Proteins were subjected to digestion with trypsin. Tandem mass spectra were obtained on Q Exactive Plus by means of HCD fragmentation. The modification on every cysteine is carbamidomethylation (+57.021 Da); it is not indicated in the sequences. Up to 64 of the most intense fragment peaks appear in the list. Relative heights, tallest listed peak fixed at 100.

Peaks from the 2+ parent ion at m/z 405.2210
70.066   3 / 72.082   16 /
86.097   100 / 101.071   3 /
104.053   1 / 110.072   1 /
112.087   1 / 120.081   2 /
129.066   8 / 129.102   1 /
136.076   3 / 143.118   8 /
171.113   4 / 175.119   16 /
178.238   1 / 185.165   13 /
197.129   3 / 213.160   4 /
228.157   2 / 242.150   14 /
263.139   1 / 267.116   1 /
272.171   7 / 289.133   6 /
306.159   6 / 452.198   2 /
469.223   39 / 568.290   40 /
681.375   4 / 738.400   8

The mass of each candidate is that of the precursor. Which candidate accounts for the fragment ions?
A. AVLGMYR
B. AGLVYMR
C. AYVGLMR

Choose B, AGLVYMR.

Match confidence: 0.99
Ion assignments: 175.119 = y_1, 306.159 = y_2, 469.223 = y_3, 568.290 = y_4, 681.375 = y_5, 738.400 = y_6, 129.066 = b_2, 242.150 = b_3, 289.133 = y_2-17, 452.198 = y_3-17, 101.071 = a_2, 143.118 = internal GL-28, 171.113 = internal GL, 185.165 = internal LV-28, 213.160 = internal LV, 263.139 = internal VY, 72.082 = immonium V, 86.097 = immonium L/I, 104.053 = immonium M, 112.087 = immonium R-17, 136.076 = immonium Y